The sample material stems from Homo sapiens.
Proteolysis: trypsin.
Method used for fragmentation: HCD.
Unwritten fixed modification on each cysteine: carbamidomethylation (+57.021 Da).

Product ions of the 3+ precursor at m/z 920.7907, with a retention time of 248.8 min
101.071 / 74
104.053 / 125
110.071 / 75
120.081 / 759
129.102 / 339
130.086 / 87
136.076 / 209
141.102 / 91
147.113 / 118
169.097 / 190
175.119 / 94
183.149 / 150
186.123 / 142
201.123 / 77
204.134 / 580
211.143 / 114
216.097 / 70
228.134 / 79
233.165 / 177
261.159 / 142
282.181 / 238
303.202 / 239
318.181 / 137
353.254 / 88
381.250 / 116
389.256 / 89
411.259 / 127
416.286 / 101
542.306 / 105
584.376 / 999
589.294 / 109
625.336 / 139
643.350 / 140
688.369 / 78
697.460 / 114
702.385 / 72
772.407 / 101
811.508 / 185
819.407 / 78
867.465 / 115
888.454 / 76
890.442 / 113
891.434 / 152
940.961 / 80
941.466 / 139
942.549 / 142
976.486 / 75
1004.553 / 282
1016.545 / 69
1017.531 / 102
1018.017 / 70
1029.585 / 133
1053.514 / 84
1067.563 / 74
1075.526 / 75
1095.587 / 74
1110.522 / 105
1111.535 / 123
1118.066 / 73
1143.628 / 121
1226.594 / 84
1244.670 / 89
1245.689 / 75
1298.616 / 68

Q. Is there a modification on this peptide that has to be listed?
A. None.

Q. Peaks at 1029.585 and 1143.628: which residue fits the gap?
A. The gap comes to 114.043. The residue that fits is asparagine (N), residue mass 114.043.

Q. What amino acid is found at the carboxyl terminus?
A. Lysine, i.e. K.

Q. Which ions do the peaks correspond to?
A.
147.11 → y1+
204.13 → y2+
303.20 → y3+
416.29 → y4+
584.38 → y6+
697.46 → y7+
811.51 → y8+
942.55 → y9+
1029.59 → y10+
1143.63 → y11+
1244.67 → y12+
261.16 → b2+
318.18 → b3+
688.37 → b7+
819.41 → b8+
890.44 → b9+
1053.51 → b10+
1110.52 → b11+
129.10 → y1-H2O+
130.09 → y1-NH3+
186.12 → y2-H2O+
233.17 → a2+
141.10 → PA-CO internal
169.10 → PA internal
183.15 → IP-CO internal
211.14 → IP internal
216.10 → TN internal
228.13 → NI internal
282.18 → IPA internal
381.25 → PALV internal
104.05 → imm(M)
120.08 → imm(F)
136.08 → imm(Y)
1111.54 → b11+ isotope

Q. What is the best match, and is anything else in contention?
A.
* FLGVEAAMAYGMGFATNSMNIPALVGK, 0.99

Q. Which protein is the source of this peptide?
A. Serine palmitoyltransferase 2 (SPTLC2, O15270), residues 226 to 252.

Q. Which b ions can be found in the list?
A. b2, b3, b7, b8, b9, b10 and b11.

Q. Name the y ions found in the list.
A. y1, y2, y3, y4, y6, y7, y8, y9, y10, y11 and y12.

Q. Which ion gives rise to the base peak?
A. m/z 584.376 is due to y6+, that is, the last 6 residues (PALVGK), charge 1+.